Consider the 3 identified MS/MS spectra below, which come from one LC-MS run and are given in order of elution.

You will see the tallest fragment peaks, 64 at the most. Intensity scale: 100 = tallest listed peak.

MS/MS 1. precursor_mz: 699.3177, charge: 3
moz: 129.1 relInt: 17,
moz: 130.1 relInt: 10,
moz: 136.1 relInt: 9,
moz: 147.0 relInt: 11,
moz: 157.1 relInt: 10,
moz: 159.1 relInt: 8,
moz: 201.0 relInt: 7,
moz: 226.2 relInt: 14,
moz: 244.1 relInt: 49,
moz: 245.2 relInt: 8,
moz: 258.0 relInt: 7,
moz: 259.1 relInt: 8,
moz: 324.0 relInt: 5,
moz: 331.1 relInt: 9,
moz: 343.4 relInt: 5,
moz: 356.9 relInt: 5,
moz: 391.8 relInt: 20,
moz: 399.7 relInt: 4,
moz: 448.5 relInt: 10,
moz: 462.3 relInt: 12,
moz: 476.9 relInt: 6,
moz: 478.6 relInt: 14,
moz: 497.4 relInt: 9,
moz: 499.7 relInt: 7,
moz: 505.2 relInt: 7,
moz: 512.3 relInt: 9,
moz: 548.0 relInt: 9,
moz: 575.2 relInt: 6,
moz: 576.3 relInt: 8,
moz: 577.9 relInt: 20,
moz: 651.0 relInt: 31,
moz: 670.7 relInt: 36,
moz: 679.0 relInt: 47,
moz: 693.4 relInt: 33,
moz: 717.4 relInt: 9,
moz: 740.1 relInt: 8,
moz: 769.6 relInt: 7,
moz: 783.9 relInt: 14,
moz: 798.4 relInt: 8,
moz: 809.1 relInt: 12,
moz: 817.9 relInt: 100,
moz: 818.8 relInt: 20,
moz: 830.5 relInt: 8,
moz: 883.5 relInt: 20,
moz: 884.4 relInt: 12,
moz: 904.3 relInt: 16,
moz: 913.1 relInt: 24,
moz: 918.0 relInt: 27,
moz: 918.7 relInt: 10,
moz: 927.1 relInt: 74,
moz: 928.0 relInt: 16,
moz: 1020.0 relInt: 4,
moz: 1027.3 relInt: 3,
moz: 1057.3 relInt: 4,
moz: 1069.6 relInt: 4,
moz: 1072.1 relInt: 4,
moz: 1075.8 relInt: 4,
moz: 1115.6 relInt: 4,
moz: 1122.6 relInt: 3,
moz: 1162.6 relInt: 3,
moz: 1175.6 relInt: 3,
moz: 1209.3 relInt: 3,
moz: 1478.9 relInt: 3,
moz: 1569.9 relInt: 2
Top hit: RESFLYRSDSDYDMSPK
Estimated confidence: 0.99
Calculated monoisotopic mass: 2094.9317 Da
Peak assignments:
moz: 129.1 relInt: 17 assignment: a1+ or y1-H2O+,
moz: 130.1 relInt: 10 assignment: n/a,
moz: 136.1 relInt: 9 assignment: Imm-Y,
moz: 147.0 relInt: 11 assignment: y1+,
moz: 157.1 relInt: 10 assignment: n/a,
moz: 159.1 relInt: 8 assignment: n/a,
moz: 201.0 relInt: 7 assignment: n/a,
moz: 226.2 relInt: 14 assignment: y2-H2O+,
moz: 244.1 relInt: 49 assignment: y2+,
moz: 245.2 relInt: 8 assignment: n/a,
moz: 258.0 relInt: 7 assignment: a2+,
moz: 259.1 relInt: 8 assignment: n/a,
moz: 324.0 relInt: 5 assignment: n/a,
moz: 331.1 relInt: 9 assignment: y3+,
moz: 343.4 relInt: 5 assignment: n/a,
moz: 356.9 relInt: 5 assignment: n/a,
moz: 391.8 relInt: 20 assignment: n/a,
moz: 399.7 relInt: 4 assignment: n/a,
moz: 448.5 relInt: 10 assignment: n/a,
moz: 462.3 relInt: 12 assignment: y4+,
moz: 476.9 relInt: 6 assignment: b7++,
moz: 478.6 relInt: 14 assignment: n/a,
moz: 497.4 relInt: 9 assignment: n/a,
moz: 499.7 relInt: 7 assignment: n/a,
moz: 505.2 relInt: 7 assignment: n/a,
moz: 512.3 relInt: 9 assignment: n/a,
moz: 548.0 relInt: 9 assignment: n/a,
moz: 575.2 relInt: 6 assignment: n/a,
moz: 576.3 relInt: 8 assignment: n/a,
moz: 577.9 relInt: 20 assignment: b9++,
moz: 651.0 relInt: 31 assignment: y11++,
moz: 670.7 relInt: 36 assignment: n/a,
moz: 679.0 relInt: 47 assignment: b11++,
moz: 693.4 relInt: 33 assignment: parent-H2O+++,
moz: 717.4 relInt: 9 assignment: n/a,
moz: 740.1 relInt: 8 assignment: y6+,
moz: 769.6 relInt: 7 assignment: n/a,
moz: 783.9 relInt: 14 assignment: n/a,
moz: 798.4 relInt: 8 assignment: n/a,
moz: 809.1 relInt: 12 assignment: b13-H2O++,
moz: 817.9 relInt: 100 assignment: b13++,
moz: 818.8 relInt: 20 assignment: n/a,
moz: 830.5 relInt: 8 assignment: n/a,
moz: 883.5 relInt: 20 assignment: b14++,
moz: 884.4 relInt: 12 assignment: n/a,
moz: 904.3 relInt: 16 assignment: n/a,
moz: 913.1 relInt: 24 assignment: n/a,
moz: 918.0 relInt: 27 assignment: b15-H2O++,
moz: 918.7 relInt: 10 assignment: n/a,
moz: 927.1 relInt: 74 assignment: b15++,
moz: 928.0 relInt: 16 assignment: n/a,
moz: 1020.0 relInt: 4 assignment: n/a,
moz: 1027.3 relInt: 3 assignment: n/a,
moz: 1057.3 relInt: 4 assignment: y9+,
moz: 1069.6 relInt: 4 assignment: n/a,
moz: 1072.1 relInt: 4 assignment: n/a,
moz: 1075.8 relInt: 4 assignment: n/a,
moz: 1115.6 relInt: 4 assignment: n/a,
moz: 1122.6 relInt: 3 assignment: n/a,
moz: 1162.6 relInt: 3 assignment: n/a,
moz: 1175.6 relInt: 3 assignment: n/a,
moz: 1209.3 relInt: 3 assignment: n/a,
moz: 1478.9 relInt: 3 assignment: n/a,
moz: 1569.9 relInt: 2 assignment: n/a

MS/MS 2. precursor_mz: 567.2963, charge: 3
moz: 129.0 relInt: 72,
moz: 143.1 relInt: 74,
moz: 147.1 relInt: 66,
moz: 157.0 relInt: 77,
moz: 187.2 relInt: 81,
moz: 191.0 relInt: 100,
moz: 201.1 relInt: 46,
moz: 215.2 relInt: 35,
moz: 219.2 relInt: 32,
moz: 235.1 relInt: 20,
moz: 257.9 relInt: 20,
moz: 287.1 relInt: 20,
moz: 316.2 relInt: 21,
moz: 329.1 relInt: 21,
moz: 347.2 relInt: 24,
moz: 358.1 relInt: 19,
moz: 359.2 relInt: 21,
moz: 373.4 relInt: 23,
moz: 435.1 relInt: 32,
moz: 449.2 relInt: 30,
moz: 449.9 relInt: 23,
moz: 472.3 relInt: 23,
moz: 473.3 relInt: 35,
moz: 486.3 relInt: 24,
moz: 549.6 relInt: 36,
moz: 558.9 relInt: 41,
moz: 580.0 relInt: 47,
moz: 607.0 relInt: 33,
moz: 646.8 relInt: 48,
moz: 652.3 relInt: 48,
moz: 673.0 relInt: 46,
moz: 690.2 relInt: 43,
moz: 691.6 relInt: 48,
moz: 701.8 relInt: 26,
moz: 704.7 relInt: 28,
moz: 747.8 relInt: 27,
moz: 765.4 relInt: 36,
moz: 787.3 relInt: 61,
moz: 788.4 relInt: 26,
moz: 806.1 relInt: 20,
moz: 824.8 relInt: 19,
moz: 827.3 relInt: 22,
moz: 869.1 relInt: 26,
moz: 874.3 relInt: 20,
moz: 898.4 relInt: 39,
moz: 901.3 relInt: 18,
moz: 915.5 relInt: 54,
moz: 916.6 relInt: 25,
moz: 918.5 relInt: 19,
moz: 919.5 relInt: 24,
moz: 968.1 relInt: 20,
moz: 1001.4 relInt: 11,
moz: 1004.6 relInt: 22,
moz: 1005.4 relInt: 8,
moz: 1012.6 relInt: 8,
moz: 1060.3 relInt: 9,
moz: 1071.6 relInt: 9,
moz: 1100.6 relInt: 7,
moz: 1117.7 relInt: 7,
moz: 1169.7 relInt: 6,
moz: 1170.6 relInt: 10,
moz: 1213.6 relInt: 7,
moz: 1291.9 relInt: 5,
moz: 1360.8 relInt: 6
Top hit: ISATGGEIEEEPAGVLK
Estimated confidence: 0.90
Calculated monoisotopic mass: 1698.8676 Da
Peak assignments:
moz: 129.0 relInt: 72 assignment: y1-H2O+,
moz: 143.1 relInt: 74 assignment: n/a,
moz: 147.1 relInt: 66 assignment: y1+,
moz: 157.0 relInt: 77 assignment: n/a,
moz: 187.2 relInt: 81 assignment: n/a,
moz: 191.0 relInt: 100 assignment: n/a,
moz: 201.1 relInt: 46 assignment: b2+,
moz: 215.2 relInt: 35 assignment: n/a,
moz: 219.2 relInt: 32 assignment: n/a,
moz: 235.1 relInt: 20 assignment: n/a,
moz: 257.9 relInt: 20 assignment: n/a,
moz: 287.1 relInt: 20 assignment: n/a,
moz: 316.2 relInt: 21 assignment: n/a,
moz: 329.1 relInt: 21 assignment: n/a,
moz: 347.2 relInt: 24 assignment: n/a,
moz: 358.1 relInt: 19 assignment: n/a,
moz: 359.2 relInt: 21 assignment: y3+,
moz: 373.4 relInt: 23 assignment: b4+,
moz: 435.1 relInt: 32 assignment: n/a,
moz: 449.2 relInt: 30 assignment: n/a,
moz: 449.9 relInt: 23 assignment: n/a,
moz: 472.3 relInt: 23 assignment: n/a,
moz: 473.3 relInt: 35 assignment: n/a,
moz: 486.3 relInt: 24 assignment: y9++,
moz: 549.6 relInt: 36 assignment: n/a,
moz: 558.9 relInt: 41 assignment: b11++,
moz: 580.0 relInt: 47 assignment: n/a,
moz: 607.0 relInt: 33 assignment: b12++ or y11++,
moz: 646.8 relInt: 48 assignment: n/a,
moz: 652.3 relInt: 48 assignment: n/a,
moz: 673.0 relInt: 46 assignment: n/a,
moz: 690.2 relInt: 43 assignment: n/a,
moz: 691.6 relInt: 48 assignment: n/a,
moz: 701.8 relInt: 26 assignment: n/a,
moz: 704.7 relInt: 28 assignment: n/a,
moz: 747.8 relInt: 27 assignment: n/a,
moz: 765.4 relInt: 36 assignment: n/a,
moz: 787.3 relInt: 61 assignment: n/a,
moz: 788.4 relInt: 26 assignment: n/a,
moz: 806.1 relInt: 20 assignment: n/a,
moz: 824.8 relInt: 19 assignment: n/a,
moz: 827.3 relInt: 22 assignment: n/a,
moz: 869.1 relInt: 26 assignment: n/a,
moz: 874.3 relInt: 20 assignment: n/a,
moz: 898.4 relInt: 39 assignment: n/a,
moz: 901.3 relInt: 18 assignment: n/a,
moz: 915.5 relInt: 54 assignment: n/a,
moz: 916.6 relInt: 25 assignment: n/a,
moz: 918.5 relInt: 19 assignment: n/a,
moz: 919.5 relInt: 24 assignment: n/a,
moz: 968.1 relInt: 20 assignment: n/a,
moz: 1001.4 relInt: 11 assignment: n/a,
moz: 1004.6 relInt: 22 assignment: n/a,
moz: 1005.4 relInt: 8 assignment: n/a,
moz: 1012.6 relInt: 8 assignment: n/a,
moz: 1060.3 relInt: 9 assignment: n/a,
moz: 1071.6 relInt: 9 assignment: n/a,
moz: 1100.6 relInt: 7 assignment: n/a,
moz: 1117.7 relInt: 7 assignment: n/a,
moz: 1169.7 relInt: 6 assignment: n/a,
moz: 1170.6 relInt: 10 assignment: n/a,
moz: 1213.6 relInt: 7 assignment: n/a,
moz: 1291.9 relInt: 5 assignment: n/a,
moz: 1360.8 relInt: 6 assignment: n/a

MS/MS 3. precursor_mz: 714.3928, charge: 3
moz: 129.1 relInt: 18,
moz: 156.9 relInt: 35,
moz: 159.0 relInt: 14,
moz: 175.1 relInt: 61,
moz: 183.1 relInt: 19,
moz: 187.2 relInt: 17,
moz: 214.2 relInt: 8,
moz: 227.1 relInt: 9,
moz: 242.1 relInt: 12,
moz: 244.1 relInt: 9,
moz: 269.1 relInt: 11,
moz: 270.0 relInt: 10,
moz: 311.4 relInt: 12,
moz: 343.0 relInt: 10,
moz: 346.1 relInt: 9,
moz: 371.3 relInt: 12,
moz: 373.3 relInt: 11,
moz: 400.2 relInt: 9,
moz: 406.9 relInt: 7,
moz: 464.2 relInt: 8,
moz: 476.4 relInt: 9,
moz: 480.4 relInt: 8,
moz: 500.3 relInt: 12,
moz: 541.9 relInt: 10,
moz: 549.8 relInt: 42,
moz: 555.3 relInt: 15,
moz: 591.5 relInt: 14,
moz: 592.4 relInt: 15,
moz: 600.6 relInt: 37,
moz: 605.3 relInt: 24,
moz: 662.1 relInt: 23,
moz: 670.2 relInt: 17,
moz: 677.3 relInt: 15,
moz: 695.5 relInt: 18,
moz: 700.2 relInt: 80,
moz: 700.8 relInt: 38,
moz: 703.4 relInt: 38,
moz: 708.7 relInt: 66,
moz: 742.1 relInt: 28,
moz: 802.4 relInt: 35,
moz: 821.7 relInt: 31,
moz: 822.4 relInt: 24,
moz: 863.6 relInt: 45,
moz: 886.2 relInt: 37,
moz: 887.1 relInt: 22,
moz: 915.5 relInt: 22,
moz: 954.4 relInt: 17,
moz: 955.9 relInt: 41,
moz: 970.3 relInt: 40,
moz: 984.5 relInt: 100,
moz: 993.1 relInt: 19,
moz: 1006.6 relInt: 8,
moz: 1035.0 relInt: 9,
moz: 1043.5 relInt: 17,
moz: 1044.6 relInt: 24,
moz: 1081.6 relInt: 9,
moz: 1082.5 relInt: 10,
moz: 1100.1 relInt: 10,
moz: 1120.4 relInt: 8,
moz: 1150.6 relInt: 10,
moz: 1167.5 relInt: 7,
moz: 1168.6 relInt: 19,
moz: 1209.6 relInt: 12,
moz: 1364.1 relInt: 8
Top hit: LTRELEAERQIVASQLER
Estimated confidence: 0.99
Calculated monoisotopic mass: 2140.1600 Da
Peak assignments:
moz: 129.1 relInt: 18 assignment: n/a,
moz: 156.9 relInt: 35 assignment: n/a,
moz: 159.0 relInt: 14 assignment: n/a,
moz: 175.1 relInt: 61 assignment: y1+,
moz: 183.1 relInt: 19 assignment: n/a,
moz: 187.2 relInt: 17 assignment: a2+,
moz: 214.2 relInt: 8 assignment: n/a,
moz: 227.1 relInt: 9 assignment: n/a,
moz: 242.1 relInt: 12 assignment: n/a,
moz: 244.1 relInt: 9 assignment: n/a,
moz: 269.1 relInt: 11 assignment: n/a,
moz: 270.0 relInt: 10 assignment: n/a,
moz: 311.4 relInt: 12 assignment: n/a,
moz: 343.0 relInt: 10 assignment: n/a,
moz: 346.1 relInt: 9 assignment: n/a,
moz: 371.3 relInt: 12 assignment: b3+,
moz: 373.3 relInt: 11 assignment: n/a,
moz: 400.2 relInt: 9 assignment: n/a,
moz: 406.9 relInt: 7 assignment: n/a,
moz: 464.2 relInt: 8 assignment: n/a,
moz: 476.4 relInt: 9 assignment: n/a,
moz: 480.4 relInt: 8 assignment: b12+++,
moz: 500.3 relInt: 12 assignment: b4+,
moz: 541.9 relInt: 10 assignment: n/a,
moz: 549.8 relInt: 42 assignment: b9++,
moz: 555.3 relInt: 15 assignment: n/a,
moz: 591.5 relInt: 14 assignment: n/a,
moz: 592.4 relInt: 15 assignment: n/a,
moz: 600.6 relInt: 37 assignment: y10++,
moz: 605.3 relInt: 24 assignment: b10-NH3++ or b10-H2O++,
moz: 662.1 relInt: 23 assignment: n/a,
moz: 670.2 relInt: 17 assignment: b11++,
moz: 677.3 relInt: 15 assignment: n/a,
moz: 695.5 relInt: 18 assignment: n/a,
moz: 700.2 relInt: 80 assignment: y12++,
moz: 700.8 relInt: 38 assignment: n/a,
moz: 703.4 relInt: 38 assignment: y6+,
moz: 708.7 relInt: 66 assignment: parent-H2O+++,
moz: 742.1 relInt: 28 assignment: n/a,
moz: 802.4 relInt: 35 assignment: y7+,
moz: 821.7 relInt: 31 assignment: y14++,
moz: 822.4 relInt: 24 assignment: n/a,
moz: 863.6 relInt: 45 assignment: n/a,
moz: 886.2 relInt: 37 assignment: y15++,
moz: 887.1 relInt: 22 assignment: n/a,
moz: 915.5 relInt: 22 assignment: y8+,
moz: 954.4 relInt: 17 assignment: n/a,
moz: 955.9 relInt: 41 assignment: n/a,
moz: 970.3 relInt: 40 assignment: n/a,
moz: 984.5 relInt: 100 assignment: b17++,
moz: 993.1 relInt: 19 assignment: n/a,
moz: 1006.6 relInt: 8 assignment: n/a,
moz: 1035.0 relInt: 9 assignment: n/a,
moz: 1043.5 relInt: 17 assignment: y9+,
moz: 1044.6 relInt: 24 assignment: n/a,
moz: 1081.6 relInt: 9 assignment: n/a,
moz: 1082.5 relInt: 10 assignment: n/a,
moz: 1100.1 relInt: 10 assignment: n/a,
moz: 1120.4 relInt: 8 assignment: n/a,
moz: 1150.6 relInt: 10 assignment: n/a,
moz: 1167.5 relInt: 7 assignment: n/a,
moz: 1168.6 relInt: 19 assignment: n/a,
moz: 1209.6 relInt: 12 assignment: b10-NH3+,
moz: 1364.1 relInt: 8 assignment: n/a

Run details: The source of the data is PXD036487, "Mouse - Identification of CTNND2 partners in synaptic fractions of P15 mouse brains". The sample analysed here came from Mus musculus. The study seeks binding partners of the synaptic protein CTNND2 (delta-catenin) in developing synapses. Synaptic membrane fractions from postnatal day 15 mouse brains were immunoprecipitated with an anti-CTNND2 antibody or control rabbit IgG, and the bound proteins were identified by LC-MS/MS. Brain subcellular fractionation gave CHAPS-solubilised synaptic membranes; co-IP used anti-CTNND2 or IgG cross-linked to protein G magnetic beads; on-bead trypsin/LysC digestion; C18 StageTip desalting; LC-MS/MS on an Orbitrap Fusion. Conditions of this sample: strain: Swiss; material: brain synaptic membrane fraction; time: postnatal day 15. Peptides were produced with trypsin as the protease. Acquired on Orbitrap Fusion with HCD. Fragment m/z values are accurate only to about 0.5.